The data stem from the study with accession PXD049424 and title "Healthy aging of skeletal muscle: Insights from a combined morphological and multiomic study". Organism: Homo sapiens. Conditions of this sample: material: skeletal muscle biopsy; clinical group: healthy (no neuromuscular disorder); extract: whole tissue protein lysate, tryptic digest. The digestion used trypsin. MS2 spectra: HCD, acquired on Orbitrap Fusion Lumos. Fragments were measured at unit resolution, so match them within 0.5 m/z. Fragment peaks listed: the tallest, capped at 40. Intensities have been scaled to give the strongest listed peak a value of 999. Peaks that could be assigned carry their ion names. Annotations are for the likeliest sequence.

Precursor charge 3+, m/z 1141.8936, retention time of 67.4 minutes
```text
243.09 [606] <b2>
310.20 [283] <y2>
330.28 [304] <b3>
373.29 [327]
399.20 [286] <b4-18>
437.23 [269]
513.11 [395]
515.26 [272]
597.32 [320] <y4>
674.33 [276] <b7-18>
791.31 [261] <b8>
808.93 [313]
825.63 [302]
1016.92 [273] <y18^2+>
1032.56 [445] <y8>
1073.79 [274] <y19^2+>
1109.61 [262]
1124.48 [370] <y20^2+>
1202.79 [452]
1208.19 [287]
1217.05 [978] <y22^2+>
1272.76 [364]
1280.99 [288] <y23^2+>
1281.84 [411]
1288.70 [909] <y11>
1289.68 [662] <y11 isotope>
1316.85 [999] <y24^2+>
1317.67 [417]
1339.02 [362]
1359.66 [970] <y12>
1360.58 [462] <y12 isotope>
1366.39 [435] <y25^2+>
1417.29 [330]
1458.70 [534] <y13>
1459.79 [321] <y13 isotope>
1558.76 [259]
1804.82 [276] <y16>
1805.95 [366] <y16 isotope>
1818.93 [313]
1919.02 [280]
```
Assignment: IESSSSTVAEGQTLDLSC[+57.0215]VVAGQAHAQVTWYK isolated at M+1
Posterior probability: 0.80
Competing matches: IESSSSTVAEGQTLDLSC[+57.0215]VVAGQ[+0.9840]AHAQVTWYK, probability 0.05
Protein match: Basement membrane-specific heparan sulfate proteoglycan core protein (HSPG2, P98160); Organism: Homo sapiens; Measured neutral mass: 3422.659 Da (M+1 peak)